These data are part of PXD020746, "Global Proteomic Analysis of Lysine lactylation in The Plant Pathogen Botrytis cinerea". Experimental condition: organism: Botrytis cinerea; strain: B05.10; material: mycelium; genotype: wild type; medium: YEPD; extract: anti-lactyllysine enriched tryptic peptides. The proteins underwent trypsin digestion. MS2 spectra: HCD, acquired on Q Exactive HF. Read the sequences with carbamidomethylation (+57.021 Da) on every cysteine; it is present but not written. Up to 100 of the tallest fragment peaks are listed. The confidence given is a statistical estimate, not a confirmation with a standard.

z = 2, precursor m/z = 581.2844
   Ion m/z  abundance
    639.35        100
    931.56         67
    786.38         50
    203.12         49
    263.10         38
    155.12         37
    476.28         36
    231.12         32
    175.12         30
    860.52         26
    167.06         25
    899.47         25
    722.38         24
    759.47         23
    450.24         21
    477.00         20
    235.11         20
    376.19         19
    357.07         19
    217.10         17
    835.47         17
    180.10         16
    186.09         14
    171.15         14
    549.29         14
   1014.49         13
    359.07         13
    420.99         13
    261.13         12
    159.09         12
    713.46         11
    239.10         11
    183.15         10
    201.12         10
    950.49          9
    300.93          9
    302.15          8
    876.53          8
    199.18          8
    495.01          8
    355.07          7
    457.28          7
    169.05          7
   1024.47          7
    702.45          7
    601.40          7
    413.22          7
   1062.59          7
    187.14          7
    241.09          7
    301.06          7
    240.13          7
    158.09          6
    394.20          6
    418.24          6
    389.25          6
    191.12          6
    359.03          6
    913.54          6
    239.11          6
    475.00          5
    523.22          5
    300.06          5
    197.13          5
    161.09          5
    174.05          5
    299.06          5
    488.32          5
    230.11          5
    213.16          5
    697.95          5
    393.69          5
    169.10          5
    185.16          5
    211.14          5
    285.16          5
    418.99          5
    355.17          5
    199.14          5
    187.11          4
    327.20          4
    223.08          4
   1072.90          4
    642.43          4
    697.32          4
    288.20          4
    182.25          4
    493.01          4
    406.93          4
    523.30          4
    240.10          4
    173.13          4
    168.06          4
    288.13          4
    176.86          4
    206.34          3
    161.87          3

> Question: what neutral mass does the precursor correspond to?
1160.554 Da, obtained as 2 × (m/z − 1.00728).

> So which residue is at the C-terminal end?
That is arginine (R).

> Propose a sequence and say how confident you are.
FDLM(+15.99)YSK(+86.04)R
Confidence: 90%

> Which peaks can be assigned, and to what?
639.35 -> y4, 786.38 -> y5, 263.10 -> b2, 476.28 -> y3, 175.12 -> y1, 899.47 -> y6, 722.38 -> y5-CH4SO, 450.24 -> y6^2, 235.11 -> a2, 376.19 -> b3, 835.47 -> y6-CH4SO, 549.29 -> precursor-CH4SO^2, 1014.49 -> y7, 950.49 -> y7-CH4SO, 158.09 -> y1-NH3, 418.24 -> y6-CH4SO^2, 389.25 -> y2, 523.22 -> b4, 393.69 -> y5^2